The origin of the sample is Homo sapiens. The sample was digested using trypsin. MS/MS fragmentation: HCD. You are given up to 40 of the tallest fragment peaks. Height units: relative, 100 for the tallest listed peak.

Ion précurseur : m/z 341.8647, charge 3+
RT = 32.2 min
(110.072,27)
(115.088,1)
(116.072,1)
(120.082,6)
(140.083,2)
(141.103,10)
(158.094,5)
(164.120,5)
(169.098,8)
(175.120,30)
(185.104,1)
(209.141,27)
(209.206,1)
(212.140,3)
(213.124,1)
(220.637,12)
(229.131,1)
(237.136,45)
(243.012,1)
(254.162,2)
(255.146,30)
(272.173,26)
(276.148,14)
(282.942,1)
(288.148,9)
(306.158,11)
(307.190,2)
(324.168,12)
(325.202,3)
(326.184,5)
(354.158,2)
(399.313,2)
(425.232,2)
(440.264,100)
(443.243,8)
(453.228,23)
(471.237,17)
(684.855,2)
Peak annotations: y1 = 175.12, y2 = 272.17, y4 = 440.26, y4++ = 220.64, b2 = 237.14, b3 = 324.17, b4 = 471.24, y1-NH3 = 158.09, y2-H2O = 254.16, y2-NH3 = 255.15, y3-H2O = 325.20, y3-NH3 = 326.18, b3-H2O = 306.16, b4-H2O = 453.23, a2 = 209.14, a4 = 443.24, int(PA-CO) = 141.10, int(PA) = 169.10, imm H = 110.07, imm F = 120.08
Proposed peptide: HVSFLPAPR
Certainty: secure
Modified residues: none; Share of listed intensity explained: 88%; Bond coverage: 6 of 8; Protein match: Carbonic anhydrase-related protein 11 (CA11, O75493); Residues: 106-114; Organism: Homo sapiens; Observed mass: 1022.572 Da; Residues the ladder does not order: H1-V2, P6-A7